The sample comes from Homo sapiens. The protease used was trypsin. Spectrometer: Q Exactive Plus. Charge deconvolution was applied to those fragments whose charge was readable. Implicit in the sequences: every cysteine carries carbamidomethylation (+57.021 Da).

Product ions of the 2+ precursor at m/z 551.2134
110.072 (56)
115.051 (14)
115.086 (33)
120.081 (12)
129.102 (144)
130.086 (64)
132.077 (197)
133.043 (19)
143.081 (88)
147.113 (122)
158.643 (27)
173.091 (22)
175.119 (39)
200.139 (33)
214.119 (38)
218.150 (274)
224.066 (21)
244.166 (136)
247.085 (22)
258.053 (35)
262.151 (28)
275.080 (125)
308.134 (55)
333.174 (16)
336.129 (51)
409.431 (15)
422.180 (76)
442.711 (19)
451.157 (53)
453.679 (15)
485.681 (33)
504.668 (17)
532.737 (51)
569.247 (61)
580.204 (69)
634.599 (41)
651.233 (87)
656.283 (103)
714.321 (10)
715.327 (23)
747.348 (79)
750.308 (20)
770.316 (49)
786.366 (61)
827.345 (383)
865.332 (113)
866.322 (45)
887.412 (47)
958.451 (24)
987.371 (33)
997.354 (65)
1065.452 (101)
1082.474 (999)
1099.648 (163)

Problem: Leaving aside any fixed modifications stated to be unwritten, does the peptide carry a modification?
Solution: The answer is no.

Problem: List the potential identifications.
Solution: NCGNSFCSR [very high, 99%]

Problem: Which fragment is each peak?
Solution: 827.345 = y7, 275.080 = b2, 656.283 = y5, 422.180 = y3, 569.247 = y4, 770.316 = y6, 175.119 = y1, 258.053 = b2-17, 485.681 = y8-17^2, 987.371 = y8, 262.151 = y2, 247.085 = a2, 133.043 = imm C(cam), 120.081 = imm F

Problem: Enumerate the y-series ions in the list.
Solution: y1, y2, y3, y4, y5, y6, y7 and y8.

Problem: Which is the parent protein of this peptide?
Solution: Protrudin (ZFYVE27, Q5T4F4), residues 368 to 376.

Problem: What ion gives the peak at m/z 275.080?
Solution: For m/z 275.080, the assignment is b2: the first 2 residues (NC), charge 1+.